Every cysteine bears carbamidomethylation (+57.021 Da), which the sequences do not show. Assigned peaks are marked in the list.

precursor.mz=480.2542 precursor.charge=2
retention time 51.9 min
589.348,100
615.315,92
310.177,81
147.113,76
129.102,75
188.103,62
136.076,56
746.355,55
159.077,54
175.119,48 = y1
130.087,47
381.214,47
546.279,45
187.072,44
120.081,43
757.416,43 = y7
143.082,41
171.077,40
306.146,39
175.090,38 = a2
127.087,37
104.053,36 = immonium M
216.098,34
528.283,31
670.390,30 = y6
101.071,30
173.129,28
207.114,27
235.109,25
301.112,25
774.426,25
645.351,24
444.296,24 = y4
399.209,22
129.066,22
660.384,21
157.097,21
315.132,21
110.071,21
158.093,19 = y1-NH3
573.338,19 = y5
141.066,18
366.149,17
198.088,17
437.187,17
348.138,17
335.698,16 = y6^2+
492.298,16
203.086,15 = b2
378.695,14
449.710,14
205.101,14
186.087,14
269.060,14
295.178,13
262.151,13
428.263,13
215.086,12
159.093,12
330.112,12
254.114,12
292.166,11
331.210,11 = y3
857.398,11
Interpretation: AMSPELGVR (90%)
Mods: none
Molecular formula: C40H70N12O13S
Monoisotopic mass: 958.4906 Da
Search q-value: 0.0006
Measured neutral mass: 958.494 Da
Looks chimeric with: NTMSFAYK [z=2] - 147.113: y1, 216.098: b2, 310.177: y2, 381.214: y3, 528.283: y4, 615.315: y5, 746.355: y6

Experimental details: The sample analysed here came from Bombyx mori. Protein cleavage by trypsin. MS2 spectra: HCD, acquired on Orbitrap Exploris 480.